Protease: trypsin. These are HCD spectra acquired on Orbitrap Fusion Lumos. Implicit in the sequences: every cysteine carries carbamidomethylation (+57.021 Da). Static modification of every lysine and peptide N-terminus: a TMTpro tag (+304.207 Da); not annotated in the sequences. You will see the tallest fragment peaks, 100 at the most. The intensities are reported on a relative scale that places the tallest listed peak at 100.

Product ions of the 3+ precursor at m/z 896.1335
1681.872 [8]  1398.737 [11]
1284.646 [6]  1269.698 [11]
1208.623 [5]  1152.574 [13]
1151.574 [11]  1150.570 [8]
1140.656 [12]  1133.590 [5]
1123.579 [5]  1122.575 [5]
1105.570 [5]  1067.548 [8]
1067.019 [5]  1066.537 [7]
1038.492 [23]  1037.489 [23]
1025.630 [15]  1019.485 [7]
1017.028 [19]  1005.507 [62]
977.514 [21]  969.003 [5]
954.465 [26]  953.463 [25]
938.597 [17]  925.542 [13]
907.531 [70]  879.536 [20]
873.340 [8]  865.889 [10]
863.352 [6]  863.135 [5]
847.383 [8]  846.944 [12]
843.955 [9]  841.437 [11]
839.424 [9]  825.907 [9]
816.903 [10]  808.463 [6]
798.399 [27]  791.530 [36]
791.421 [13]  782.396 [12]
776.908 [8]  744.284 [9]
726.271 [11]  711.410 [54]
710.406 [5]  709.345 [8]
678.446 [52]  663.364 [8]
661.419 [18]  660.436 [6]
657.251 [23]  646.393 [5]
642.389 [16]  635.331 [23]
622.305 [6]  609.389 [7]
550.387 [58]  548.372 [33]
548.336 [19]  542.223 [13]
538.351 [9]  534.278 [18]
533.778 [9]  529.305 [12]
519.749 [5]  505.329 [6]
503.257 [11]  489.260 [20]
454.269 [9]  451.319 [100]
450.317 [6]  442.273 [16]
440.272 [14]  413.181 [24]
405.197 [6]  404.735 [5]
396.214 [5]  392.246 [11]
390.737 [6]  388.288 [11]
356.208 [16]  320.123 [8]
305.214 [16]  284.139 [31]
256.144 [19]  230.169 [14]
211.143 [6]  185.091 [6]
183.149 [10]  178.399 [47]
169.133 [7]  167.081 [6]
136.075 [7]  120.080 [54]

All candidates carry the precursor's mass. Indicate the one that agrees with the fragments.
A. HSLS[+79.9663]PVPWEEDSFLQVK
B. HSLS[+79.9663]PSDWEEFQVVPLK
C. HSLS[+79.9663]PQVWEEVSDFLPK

The answer is A.

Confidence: 0.99
Ions assigned: 120.08 imm(F); 256.14 internal-PW-CO; 284.14 internal-PW; 305.21 tag ion; 356.21 b_4-H3PO4 2+; 404.74 b_5-H3PO4 2+; 405.20 b_4 2+; 413.18 internal-PWE; 442.27 b_1; 451.32 y_1; 454.27 b_6-H3PO4 2+; 503.26 b_6 2+; 529.31 b_2; 542.22 internal-PWEE; 550.39 y_2; 642.39 b_3; 657.25 internal-PWEED; 660.44 y_3-H2O; 661.42 y_3-NH3; 678.45 y_3; 709.35 b_9 2+; 711.41 b_4-H3PO4; 744.28 internal-PWEEDS; 782.40 b_11-H3PO4 2+; 791.53 y_4; 808.46 b_5-H3PO4; 825.91 b_12-H3PO4 2+; 841.44 y_11 2+; 865.89 b_12-H2O 2+; 907.53 b_6-H3PO4; 938.60 y_5; 977.51 a_6; 1005.51 b_6; 1025.63 y_6; 1140.66 y_7; 1269.70 y_8; 1398.74 y_9; 1681.87 y_11